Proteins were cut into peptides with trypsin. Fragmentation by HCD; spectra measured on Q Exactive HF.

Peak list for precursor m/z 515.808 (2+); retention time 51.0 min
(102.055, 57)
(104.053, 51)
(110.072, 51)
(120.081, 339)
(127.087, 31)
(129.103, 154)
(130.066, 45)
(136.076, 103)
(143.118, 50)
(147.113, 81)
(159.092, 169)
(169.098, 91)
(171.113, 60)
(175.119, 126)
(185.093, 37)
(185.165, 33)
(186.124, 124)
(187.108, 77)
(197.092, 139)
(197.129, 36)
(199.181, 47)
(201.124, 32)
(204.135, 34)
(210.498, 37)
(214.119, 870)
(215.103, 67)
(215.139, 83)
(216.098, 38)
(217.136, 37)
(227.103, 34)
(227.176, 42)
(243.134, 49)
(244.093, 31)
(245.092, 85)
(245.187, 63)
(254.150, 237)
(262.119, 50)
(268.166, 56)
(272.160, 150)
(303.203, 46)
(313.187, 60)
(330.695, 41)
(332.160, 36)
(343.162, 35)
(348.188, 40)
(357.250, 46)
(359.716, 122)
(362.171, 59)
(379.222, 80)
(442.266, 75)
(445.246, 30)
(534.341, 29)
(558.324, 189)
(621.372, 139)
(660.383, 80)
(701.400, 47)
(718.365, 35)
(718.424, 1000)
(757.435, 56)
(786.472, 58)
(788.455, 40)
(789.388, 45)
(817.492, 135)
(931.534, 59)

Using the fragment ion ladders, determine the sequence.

The precursor's neutral mass is 1029.601 Da, given m/z 515.808 and charge 2+.

y ladder, read from the C-terminal end, beginning with water plus a proton (19.018):
y1 175.119: +156.101 = R
y 534.341: +359.222 = residues not identified by this step
y 621.372: +87.031 = S
y 718.424: +97.052 = P
y 817.492: +99.068 = V
y 931.534: +114.042 = N
Taking the last y ion from MH+ leaves 99.07 = V

From a start of one proton (1.007), the b ions read from the N-terminal end:
b2 214.119: +213.112 = maybe G + R, or N + V; order not shown
b3 313.187: +99.068 = V

These steps get as far as VNVPS{359.222}R, leaving the gaps open.

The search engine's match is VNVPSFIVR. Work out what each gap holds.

359.222 = FIV (calculated 359.221)
Calculated mass 1029.597 Da; observed 1029.601 Da.

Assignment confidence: very strong, 99%
Annotation:
718.424: y6
214.119: b2
120.081: immonium F
621.372: y5
197.092: b2-NH3
817.492: y7
175.119: y1
186.124: a2
359.716: y6^2
313.187: b3
931.534: y8
701.400: y6-NH3
185.093: int. PS
332.160: int. PSF
197.129: int. VP
445.246: int. PSFI
534.341: y4